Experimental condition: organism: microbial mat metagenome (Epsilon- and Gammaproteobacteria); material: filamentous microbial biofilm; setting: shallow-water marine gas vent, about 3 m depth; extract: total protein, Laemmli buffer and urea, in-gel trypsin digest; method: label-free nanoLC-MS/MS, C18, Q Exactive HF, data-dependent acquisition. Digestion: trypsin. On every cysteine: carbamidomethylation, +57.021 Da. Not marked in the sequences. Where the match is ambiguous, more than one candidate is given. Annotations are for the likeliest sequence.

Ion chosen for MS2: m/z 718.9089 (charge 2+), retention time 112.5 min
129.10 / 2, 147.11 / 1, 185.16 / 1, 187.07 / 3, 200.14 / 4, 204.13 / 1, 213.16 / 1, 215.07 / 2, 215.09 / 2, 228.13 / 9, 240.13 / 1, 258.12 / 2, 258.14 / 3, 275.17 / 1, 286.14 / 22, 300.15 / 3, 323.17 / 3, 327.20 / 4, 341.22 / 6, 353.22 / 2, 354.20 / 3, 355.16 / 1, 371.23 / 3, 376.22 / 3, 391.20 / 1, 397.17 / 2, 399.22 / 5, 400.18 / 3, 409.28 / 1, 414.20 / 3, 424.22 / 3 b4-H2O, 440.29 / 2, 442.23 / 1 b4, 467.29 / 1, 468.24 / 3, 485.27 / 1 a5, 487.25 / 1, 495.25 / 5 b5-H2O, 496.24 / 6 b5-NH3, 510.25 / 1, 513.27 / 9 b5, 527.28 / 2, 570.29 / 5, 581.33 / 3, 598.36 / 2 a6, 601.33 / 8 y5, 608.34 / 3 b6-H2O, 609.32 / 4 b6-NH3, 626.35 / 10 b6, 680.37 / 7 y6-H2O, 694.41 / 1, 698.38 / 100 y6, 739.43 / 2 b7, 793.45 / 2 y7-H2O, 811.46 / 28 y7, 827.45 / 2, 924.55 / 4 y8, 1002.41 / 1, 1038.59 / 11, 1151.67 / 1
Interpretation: ELAQALIPN[Deamidated]TPIR
ID confidence: fairly high, 85%
Chemical formula: C64H109N17O20
Theoretical neutral mass: 1435.8035 Da
Precursor error: -0.2 ppm
Matched intensity: 59%
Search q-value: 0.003
Order not fixed by the main ion series: E1-Q4, N9-R13